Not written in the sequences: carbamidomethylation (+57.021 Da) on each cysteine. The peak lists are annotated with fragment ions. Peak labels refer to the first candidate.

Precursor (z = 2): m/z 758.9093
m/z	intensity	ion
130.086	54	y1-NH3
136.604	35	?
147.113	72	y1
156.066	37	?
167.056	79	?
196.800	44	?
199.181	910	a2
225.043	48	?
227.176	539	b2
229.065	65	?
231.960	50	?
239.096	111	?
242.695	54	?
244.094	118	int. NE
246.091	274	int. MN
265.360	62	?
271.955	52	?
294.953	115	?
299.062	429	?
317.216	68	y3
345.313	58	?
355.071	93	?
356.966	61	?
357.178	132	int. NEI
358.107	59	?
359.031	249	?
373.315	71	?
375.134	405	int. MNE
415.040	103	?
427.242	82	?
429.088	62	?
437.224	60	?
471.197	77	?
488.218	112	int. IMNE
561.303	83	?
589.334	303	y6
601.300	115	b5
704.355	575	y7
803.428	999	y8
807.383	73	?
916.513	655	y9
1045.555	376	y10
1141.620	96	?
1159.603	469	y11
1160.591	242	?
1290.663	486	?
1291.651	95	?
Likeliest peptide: LIMNEIVDNGTAVK [0.99]
Chemical formula: C65H113N17O22S; Share of listed intensity explained: 66%; Observed mass: 1515.804 Da; Order taken from the database: N9-T11, A12-V13

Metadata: Organism: Homo sapiens. For these spectra the fragmentation method was HCD.